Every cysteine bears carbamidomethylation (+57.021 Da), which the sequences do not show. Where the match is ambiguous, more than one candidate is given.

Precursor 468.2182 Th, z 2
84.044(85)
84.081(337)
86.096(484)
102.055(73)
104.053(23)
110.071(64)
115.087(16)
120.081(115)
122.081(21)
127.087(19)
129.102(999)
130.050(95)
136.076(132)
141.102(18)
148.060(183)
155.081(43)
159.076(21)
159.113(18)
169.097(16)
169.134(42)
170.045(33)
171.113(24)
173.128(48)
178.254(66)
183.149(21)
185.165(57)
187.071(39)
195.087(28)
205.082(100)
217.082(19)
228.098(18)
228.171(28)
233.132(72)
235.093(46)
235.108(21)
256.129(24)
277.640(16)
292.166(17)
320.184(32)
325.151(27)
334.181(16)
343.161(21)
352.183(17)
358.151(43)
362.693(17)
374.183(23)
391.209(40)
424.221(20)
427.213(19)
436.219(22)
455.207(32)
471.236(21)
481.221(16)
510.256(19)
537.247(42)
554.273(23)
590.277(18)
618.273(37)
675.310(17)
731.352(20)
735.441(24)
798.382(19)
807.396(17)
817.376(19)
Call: M[+15.9949]IGHYLGE
Certainty: 99%
Formula: C41H62N10O13S
Cleavages seen: 5 of 7
From protein: Small ribosomal subunit protein uS19 (RPS15, P62841)
Position in protein: 111-118
Order not shown by the fragments: M1-I2, G3-H4
Marked peaks: 148.060: y1 | 205.082: y2 | 675.310: y6 | 455.207: b4 | 618.273: b5 | 731.352: b6 | 130.050: y1-H2O | 187.071: y2-H2O | 391.209: b4-CH4SO | 554.273: b5-CH4SO | 233.132: a2 | 427.213: a4 | 590.277: a5 | 436.219: precursor-CH4SO++ | 358.151: internal GHY | 471.236: internal IGHY | 84.044: E-H2O immonium | 86.096: L/I immonium | 102.055: E immonium | 104.053: M immonium | 110.071: H immonium | 136.076: Y immonium

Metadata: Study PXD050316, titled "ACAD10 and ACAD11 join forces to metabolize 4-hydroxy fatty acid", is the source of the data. The sample under study is from Homo sapiens. Conditions of this sample: material: cell lysate affinity pull-down; extract: anti-HA pull-down. The digesting enzyme was Glu-C. MS instrument: Orbitrap Fusion Lumos | fragmentation: HCD.